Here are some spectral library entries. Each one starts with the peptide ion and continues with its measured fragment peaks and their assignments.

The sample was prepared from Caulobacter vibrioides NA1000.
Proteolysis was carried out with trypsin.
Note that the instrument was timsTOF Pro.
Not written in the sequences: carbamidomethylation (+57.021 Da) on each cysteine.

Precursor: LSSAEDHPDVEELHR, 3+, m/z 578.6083
223.118(2%)
250.159(2%)
270.144(2%) [b3-H2O]
313.175(2%)
333.170(2%) [y5-H2O++]
359.194(3%) [b4]
406.130(2%)
411.650(2%)
426.267(2%)
427.729(2%)
435.202(2%)
449.170(2%)
471.688(2%)
478.044(2%)
489.576(2%)
489.614(2%)
494.715(2%)
497.749(6%) [y8++]
504.145(2%)
505.898(4%)
507.921(2%)
511.259(2%)
512.210(4%)
512.237(2%)
512.911(2%)
514.659(2%)
515.220(3%)
529.595(2%)
535.701(2%)
536.292(2%) [y4-H2O]
540.210(9%)
541.242(5%)
541.272(2%)
544.223(3%)
549.733(2%)
552.592(3%)
554.306(6%) [y4]
557.272(3%) [y9-H2O++]
559.211(2%)
560.601(3%)
562.928(2%)
566.274(4%) [y9++]
566.601(7%)
567.275(11%)
572.613(2%)
573.535(2%)
599.244(2%)
600.258(2%)
609.222(2%)
615.790(2%)
624.283(2%)
624.799(5%)
627.217(3%)
627.238(8%)
629.242(1%)
643.775(2%)
659.296(2%)
670.799(2%)
680.805(2%)
683.347(4%) [y5]
686.340(1%)
688.323(2%) [y11++]
694.683(1%)
712.329(3%) [a7]
728.822(2%)
738.051(2%)
740.319(3%) [b7]
752.277(3%)
758.334(4%) [y13-H2O++]
758.841(4%) [y13-NH3++]
767.084(2%)
767.349(49%) [y13++]
767.812(3%)
768.834(5%)
769.379(2%)
772.346(2%)
774.253(2%)
782.408(5%) [y6]
794.354(2%)
796.373(2%)
803.296(1%)
808.351(4%)
811.313(2%)
814.812(2%)
816.350(2%)
894.969(2%)
898.408(2%)
939.342(2%)
959.462(2%)
994.495(30%) [y8]
1131.553(3%) [y9]
1376.623(12%)
1446.657(14%) [y12]
1516.680(10%) [y13-NH3]
1536.664(10%)
1584.703(3%)
1584.713(10%)
1602.709(20%) [y14-H2O]
1612.690(6%)
1620.726(100%) [y14]
Est. probability: 99%

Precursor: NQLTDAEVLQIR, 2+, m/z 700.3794
209.054(7%)
215.116(4%) [a2]
228.088(7%)
243.108(20%) [b2]
269.170(3%)
280.133(5%)
288.197(6%)
294.182(5%)
312.153(4%) [int. LTD-H2O]
316.012(4%)
325.186(3%)
330.165(3%) [int. LTD]
339.165(6%) [b3-NH3]
339.173(3%)
346.135(4%)
356.194(27%) [b3]
356.244(5%)
378.199(5%)
406.167(5%)
416.258(10%) [y3]
417.159(3%) [int. TDAE]
457.241(8%) [b4]
463.767(4%)
479.260(4%)
483.199(4%)
484.317(3%)
485.213(3%)
513.313(5%)
517.231(4%)
528.255(3%)
528.302(4%)
529.347(25%) [y4]
533.314(5%)
539.218(3%)
539.277(7%)
548.780(3%)
552.825(15%)
557.838(4%)
565.787(3%)
567.804(3%)
570.823(5%) [y10-NH3++]
573.334(4%)
578.315(3%)
581.342(3%)
586.868(3%)
598.285(3%)
609.257(4%)
609.324(5%)
610.251(4%)
618.315(6%)
620.483(3%)
623.263(5%)
626.291(8%)
626.314(4%)
627.274(4%)
628.412(16%) [y5]
631.357(3%)
634.357(4%) [y11-H2O++]
635.354(5%)
639.844(3%)
644.242(6%)
648.848(4%)
649.368(4%)
661.847(4%)
670.356(4%)
682.865(5%)
683.360(8%)
691.381(11%) [precursor-H2O++]
691.873(4%) [precursor-NH3++]
692.875(8%)
693.327(4%)
702.354(5%)
713.366(3%)
716.368(4%)
739.441(4%) [y6-H2O]
757.458(45%) [y6]
762.424(4%)
814.944(3%)
820.359(4%)
820.391(3%)
828.474(5%)
828.493(23%) [y7]
828.534(3%)
829.441(4%)
871.375(3%)
871.420(7%) [b8]
888.448(5%)
894.481(3%)
909.499(3%)
925.509(4%) [y8-H2O]
943.517(35%) [y8]
967.493(3%)
1030.435(3%)
1044.527(3%)
1044.569(100%) [y9]
1047.533(3%)
1157.626(8%)
1157.656(13%) [y10]
1169.658(3%)
1399.753(25%) [precursor]
Est. probability: 99%